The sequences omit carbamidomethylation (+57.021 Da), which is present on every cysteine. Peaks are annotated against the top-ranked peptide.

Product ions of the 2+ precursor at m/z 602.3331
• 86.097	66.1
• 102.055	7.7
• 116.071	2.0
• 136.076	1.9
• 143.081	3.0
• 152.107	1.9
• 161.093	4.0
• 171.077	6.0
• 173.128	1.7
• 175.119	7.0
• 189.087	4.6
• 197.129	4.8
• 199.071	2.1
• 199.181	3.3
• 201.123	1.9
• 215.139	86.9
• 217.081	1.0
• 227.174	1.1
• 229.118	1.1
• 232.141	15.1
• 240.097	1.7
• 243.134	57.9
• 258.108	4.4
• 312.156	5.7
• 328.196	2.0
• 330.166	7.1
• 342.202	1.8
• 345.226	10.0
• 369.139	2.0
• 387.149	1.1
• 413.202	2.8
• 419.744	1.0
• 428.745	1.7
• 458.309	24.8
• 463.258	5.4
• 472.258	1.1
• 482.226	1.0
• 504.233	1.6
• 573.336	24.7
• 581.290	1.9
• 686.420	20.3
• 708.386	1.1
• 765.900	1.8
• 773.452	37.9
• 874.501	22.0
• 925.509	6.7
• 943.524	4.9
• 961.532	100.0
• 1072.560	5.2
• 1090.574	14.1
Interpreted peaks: 175.12 = y1+; 232.14 = y2+; 345.23 = y3+; 458.31 = y4+; 573.34 = y5+; 686.42 = y6+; 773.45 = y7+; 874.50 = y8+; 961.53 = y9+; 1090.57 = y10+; 243.13 = b2+; 330.17 = b3+; 328.20 = y3-NH3+; 428.75 = y8-H2O++; 943.52 = y9-H2O+; 1072.56 = y10-H2O+; 312.16 = b3-H2O+; 413.20 = b4-H2O+; 215.14 = a2+; 161.09 = ST-CO internal; 171.08 = ST-H2O internal; 173.13 = SL-CO internal; 189.09 = ST internal; 199.07 = ES-H2O internal; 199.18 = LL-CO internal; 201.12 = SL internal; 217.08 = ES internal; 227.17 = LL internal; 229.12 = LD internal; 342.20 = LDL internal; 86.10 = imm. L/I; 102.06 = imm. E
Proposed peptides:
1. LESTSLDLLGR (confident, 99%)
Elemental formula: C51H90N14O19
Calculated monoisotopic mass: 1202.6507 Da
Error: +0.8 ppm
Share of listed intensity explained: 93%
Bond coverage: 10 of 10
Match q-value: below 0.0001
Neutral mass: 1202.652 Da
Order not fixed by the main ion series: none

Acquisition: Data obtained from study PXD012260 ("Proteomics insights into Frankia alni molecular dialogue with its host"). Sample: Frankia alni ACN14a. Sample details: strain: ACN14a. Cleaved with trypsin. Acquisition was done on Q Exactive.